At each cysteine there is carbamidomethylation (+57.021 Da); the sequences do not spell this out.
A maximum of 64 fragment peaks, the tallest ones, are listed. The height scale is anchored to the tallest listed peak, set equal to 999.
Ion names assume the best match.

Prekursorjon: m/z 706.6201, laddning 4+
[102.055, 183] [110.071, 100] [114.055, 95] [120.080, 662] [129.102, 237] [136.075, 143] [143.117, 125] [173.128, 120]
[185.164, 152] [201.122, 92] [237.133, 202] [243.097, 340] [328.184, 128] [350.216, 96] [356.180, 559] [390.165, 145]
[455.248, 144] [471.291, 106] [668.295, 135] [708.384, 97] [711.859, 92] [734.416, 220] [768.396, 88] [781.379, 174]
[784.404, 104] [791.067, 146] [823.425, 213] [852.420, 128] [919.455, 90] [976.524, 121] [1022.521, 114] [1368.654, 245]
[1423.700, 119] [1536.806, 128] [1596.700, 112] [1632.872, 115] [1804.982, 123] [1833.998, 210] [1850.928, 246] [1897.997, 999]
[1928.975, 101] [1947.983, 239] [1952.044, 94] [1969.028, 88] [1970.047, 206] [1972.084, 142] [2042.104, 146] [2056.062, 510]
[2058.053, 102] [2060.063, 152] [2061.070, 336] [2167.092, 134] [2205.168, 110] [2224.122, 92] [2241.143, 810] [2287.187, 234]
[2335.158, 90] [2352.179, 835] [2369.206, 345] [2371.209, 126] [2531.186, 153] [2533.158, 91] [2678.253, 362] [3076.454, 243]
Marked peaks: 1897.997 [y17]; 1969.028 [y18 +A]; 2056.062 [y19 +S]; 2241.143 [y21 +GQ]; 2369.206 [y22 +Q]; 823.425 [y23^3 +V]; 114.055 [b1 +(ac)-A]; 243.097 [b2 +E]; 356.180 [b3 +L]; 455.248 [b4 +V]; 1833.998 [y17-CH4SO]; 2167.092 [y20-NH3]; 2224.122 [y21-NH3]; 2352.179 [y22-NH3]; 328.184 [a3]; 102.055 [Imm-E]; 110.071 [Imm-H]; 120.080 [Imm-F]; 1970.047 [y18 isotope]
Best match: (ac)-AELVQGQSAPVGM(ox)KAEGFVDALHRVR
Probability: 90%
Mods: acetylation on the N-terminus and oxidation on M13
Intensity explained: 50%
Cleavages seen: 8 of 25
Order taken from the database: G6-Q7, P10-R26

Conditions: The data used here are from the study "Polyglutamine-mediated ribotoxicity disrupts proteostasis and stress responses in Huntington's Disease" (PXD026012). Species in the dataset: Homo sapiens and Mus musculus. Conditions of this sample: method: HCD, Orbitrap MS/MS peak list (MaxQuant). The peptides result from digestion with trypsin. These are deconvoluted peaks, so an ion of higher charge, the precursor included, can appear at its 1+ m/z.